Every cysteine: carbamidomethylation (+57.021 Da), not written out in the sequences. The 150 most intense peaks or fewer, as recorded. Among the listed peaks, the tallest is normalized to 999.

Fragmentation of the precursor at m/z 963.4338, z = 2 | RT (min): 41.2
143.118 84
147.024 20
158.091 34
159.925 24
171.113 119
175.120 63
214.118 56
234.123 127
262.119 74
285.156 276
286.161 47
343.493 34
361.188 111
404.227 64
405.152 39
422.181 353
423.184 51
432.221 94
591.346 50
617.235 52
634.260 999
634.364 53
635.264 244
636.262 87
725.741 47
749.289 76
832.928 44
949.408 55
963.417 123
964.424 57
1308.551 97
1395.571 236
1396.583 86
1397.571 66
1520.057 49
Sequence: AVNFVSGSNTSLDPDSCR - 0.99
Elemental formula: C78H124N24O31S | Calculated monoisotopic mass: 1924.8585 Da | Mass error: -2.8 ppm | Bond coverage: 10 of 17 | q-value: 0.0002 | Species: Madurella mycetomatis | Observed mass: 1924.853 Da | Termini: one end was not made by the enzyme | Stretches of unproven order: A1-V2, G7-T10, S11-L12, P14-D15, S16-C17
Explained peaks: 175.120 y1 +R, 422.181 y3 +SC, 634.260 y5 +PD, 749.289 y6 +D, 949.408 y8 +SL, 1308.551 y12, 1395.571 y13 +S, 171.113 b2 +AV, 285.156 b3 +N, 432.221 b4 +F, 158.091 y1-NH3, 405.152 y3-NH3, 617.235 y5-NH3, 143.118 a2, 404.227 a4, 214.118 int. VN, 234.123 int. NF-CO, 262.119 int. NF, 361.188 int. VNF, 286.161 b3 iso1, 423.184 y3 iso1, 635.264 y5 iso1, 636.262 y5 iso2, 1396.583 y13 iso1

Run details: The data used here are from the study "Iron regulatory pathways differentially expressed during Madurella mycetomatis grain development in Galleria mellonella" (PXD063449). Taxon: Madurella mycetomatis. Sample details: strain: MM55; material: mycelia; treatment: iron limitation; time: 7 days; medium: iron-deplete yeast nitrogen base with glucose and glutamine, pH 6.5; extract: SDS lysate, FASP tryptic digest. The enzyme used for digestion was trypsin. Spectra from Q Exactive, fragmentation method HCD.